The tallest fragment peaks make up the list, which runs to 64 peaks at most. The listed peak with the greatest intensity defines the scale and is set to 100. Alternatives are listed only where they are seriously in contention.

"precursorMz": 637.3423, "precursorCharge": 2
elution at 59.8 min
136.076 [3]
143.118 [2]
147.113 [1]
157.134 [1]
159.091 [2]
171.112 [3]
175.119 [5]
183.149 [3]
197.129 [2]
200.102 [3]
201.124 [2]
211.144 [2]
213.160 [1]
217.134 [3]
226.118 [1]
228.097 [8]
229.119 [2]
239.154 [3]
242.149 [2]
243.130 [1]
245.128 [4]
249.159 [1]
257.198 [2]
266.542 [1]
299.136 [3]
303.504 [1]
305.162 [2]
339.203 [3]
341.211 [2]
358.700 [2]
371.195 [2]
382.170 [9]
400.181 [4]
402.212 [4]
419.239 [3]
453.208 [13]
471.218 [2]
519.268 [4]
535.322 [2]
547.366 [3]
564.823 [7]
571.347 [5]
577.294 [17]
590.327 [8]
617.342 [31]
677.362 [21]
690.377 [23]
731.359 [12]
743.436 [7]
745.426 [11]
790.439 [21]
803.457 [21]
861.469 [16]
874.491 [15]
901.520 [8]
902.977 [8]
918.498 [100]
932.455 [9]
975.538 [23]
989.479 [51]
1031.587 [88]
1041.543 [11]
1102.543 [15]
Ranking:
* [+27.9949]-GAAATALLSSEVR (medium)
Measured neutral mass: 1272.670 Da
Explained peaks: 175.119 is y1+; 200.102 is a3+; 228.097 is b3+; 299.136 is b4+; 382.170 is b5-H2O+; 400.181 is b5+; 453.208 is b6-H2O+; 471.218 is b6+; 577.294 is y5+; 690.377 is y6+; 803.457 is y7+; 874.491 is y8+; 975.538 is y9+

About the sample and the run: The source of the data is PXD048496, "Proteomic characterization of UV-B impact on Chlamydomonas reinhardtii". The origin of the sample is Chlamydomonas reinhardtii. Recorded for this sample: material: cells, membrane-enriched pellet; treatment: UV-B; time: 16 h; medium: High Salt Medium. Digested with trypsin. For these measurements the instrument was Q Exactive HF.